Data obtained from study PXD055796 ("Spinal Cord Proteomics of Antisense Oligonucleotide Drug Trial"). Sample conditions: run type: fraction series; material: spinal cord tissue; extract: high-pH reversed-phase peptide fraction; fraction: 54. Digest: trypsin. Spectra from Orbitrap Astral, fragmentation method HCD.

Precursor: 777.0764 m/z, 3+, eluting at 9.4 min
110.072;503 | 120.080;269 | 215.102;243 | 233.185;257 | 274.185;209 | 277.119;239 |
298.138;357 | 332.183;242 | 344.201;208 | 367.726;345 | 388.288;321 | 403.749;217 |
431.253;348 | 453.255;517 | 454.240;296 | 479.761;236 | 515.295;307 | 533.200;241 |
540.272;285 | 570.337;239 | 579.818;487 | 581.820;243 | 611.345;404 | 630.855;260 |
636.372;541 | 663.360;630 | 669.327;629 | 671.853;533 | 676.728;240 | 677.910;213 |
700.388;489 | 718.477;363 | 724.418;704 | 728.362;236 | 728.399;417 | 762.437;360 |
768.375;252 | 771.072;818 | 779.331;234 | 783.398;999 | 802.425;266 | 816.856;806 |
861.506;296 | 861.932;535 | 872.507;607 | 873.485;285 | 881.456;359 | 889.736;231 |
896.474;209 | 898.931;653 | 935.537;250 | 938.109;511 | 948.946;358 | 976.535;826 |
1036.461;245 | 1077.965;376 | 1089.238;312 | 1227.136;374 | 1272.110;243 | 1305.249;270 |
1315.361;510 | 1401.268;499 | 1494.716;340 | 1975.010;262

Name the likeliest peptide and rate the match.
(+304.21)-EQTVVDVTEQLGDC(+57.02)K(+304.21)
ID confidence: 0.99

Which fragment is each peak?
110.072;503 ? | 120.080;269 ? | 215.102;243 ? | 233.185;257 ? | 274.185;209 ? | 277.119;239 ? |
298.138;357 ? | 332.183;242 ? | 344.201;208 ? | 367.726;345 ? | 388.288;321 ? | 403.749;217 ? |
431.253;348 ? | 453.255;517 ? | 454.240;296 ? | 479.761;236 ? | 515.295;307 ? | 533.200;241 ? |
540.272;285 ? | 570.337;239 ? | 579.818;487 ? | 581.820;243 ? | 611.345;404 y2 | 630.855;260 ? |
636.372;541 ? | 663.360;630 b3 | 669.327;629 ? | 671.853;533 ? | 676.728;240 ? | 677.910;213 ? |
700.388;489 ? | 718.477;363 ? | 724.418;704 ? | 728.362;236 ? | 728.399;417 ? | 762.437;360 b4 |
768.375;252 ? | 771.072;818 precursor-H2O+++ | 779.331;234 ? | 783.398;999 y4 | 802.425;266 ? | 816.856;806 ? |
861.506;296 b5 | 861.932;535 ? | 872.507;607 ? | 873.485;285 ? | 881.456;359 ? | 889.736;231 ? |
896.474;209 y5 | 898.931;653 ? | 935.537;250 ? | 938.109;511 ? | 948.946;358 ? | 976.535;826 b6 |
1036.461;245 ? | 1077.965;376 ? | 1089.238;312 ? | 1227.136;374 ? | 1272.110;243 ? | 1305.249;270 ? |
1315.361;510 ? | 1401.268;499 ? | 1494.716;340 ? | 1975.010;262 ?